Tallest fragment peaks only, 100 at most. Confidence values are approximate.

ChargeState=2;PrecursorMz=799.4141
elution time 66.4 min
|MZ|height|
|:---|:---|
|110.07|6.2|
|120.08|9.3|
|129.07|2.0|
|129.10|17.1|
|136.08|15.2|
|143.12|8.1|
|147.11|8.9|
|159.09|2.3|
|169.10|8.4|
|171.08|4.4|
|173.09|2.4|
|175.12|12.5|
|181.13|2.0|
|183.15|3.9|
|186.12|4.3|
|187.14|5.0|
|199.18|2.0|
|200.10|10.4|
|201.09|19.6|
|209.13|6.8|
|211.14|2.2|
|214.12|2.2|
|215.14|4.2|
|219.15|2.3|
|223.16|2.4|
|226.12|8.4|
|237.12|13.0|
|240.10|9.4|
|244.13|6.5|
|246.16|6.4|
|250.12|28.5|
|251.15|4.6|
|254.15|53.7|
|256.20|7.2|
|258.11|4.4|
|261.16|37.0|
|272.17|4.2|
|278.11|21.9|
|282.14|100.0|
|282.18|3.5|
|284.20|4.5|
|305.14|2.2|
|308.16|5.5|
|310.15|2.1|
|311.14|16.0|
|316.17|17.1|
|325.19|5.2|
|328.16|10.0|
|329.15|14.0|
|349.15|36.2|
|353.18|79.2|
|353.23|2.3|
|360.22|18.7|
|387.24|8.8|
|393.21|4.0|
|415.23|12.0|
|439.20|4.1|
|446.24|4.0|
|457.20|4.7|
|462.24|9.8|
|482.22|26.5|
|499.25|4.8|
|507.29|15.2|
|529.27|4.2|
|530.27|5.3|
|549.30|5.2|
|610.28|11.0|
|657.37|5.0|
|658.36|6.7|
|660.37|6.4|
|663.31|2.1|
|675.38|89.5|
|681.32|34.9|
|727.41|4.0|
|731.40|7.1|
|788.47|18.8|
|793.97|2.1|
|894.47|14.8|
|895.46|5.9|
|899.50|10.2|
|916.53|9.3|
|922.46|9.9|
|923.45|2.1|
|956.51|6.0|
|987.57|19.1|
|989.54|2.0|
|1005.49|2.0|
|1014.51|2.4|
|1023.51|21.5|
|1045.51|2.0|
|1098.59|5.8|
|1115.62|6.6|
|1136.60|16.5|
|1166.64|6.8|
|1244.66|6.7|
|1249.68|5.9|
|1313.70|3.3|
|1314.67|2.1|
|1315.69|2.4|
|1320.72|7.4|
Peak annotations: 175.12 -> y1 +R; 246.16 -> y2 +A; 446.24 -> y4 +AE; 660.37 -> y6 +TL; 731.40 -> y7 +A; 894.47 -> y8 +Y; 1023.51 -> y9 +E; 1136.60 -> y10 +I; 1249.68 -> y11 +L; 1320.72 -> y12 +A; 278.11 -> b2 +[Carbamidomethyl]-GY; 349.15 -> b3 +A; 462.24 -> b4 +L; 1005.49 -> y9-H2O; 250.12 -> a2; 136.08 -> imm(Y)
Peptide candidates:
1) [Carbamidomethyl]-GYALIEYATLAEAR, 70%
Observed mass: 1596.814 Da

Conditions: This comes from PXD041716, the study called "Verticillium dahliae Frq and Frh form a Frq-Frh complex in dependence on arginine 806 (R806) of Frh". The specimen is from Verticillium dahliae JR2. The sample: strain: JR2; material: mycelium; medium: simulated xylem medium (liquid); time: 2 days. enzyme=trypsin. The spectra come from Q Exactive HF, and fragmentation was by HCD.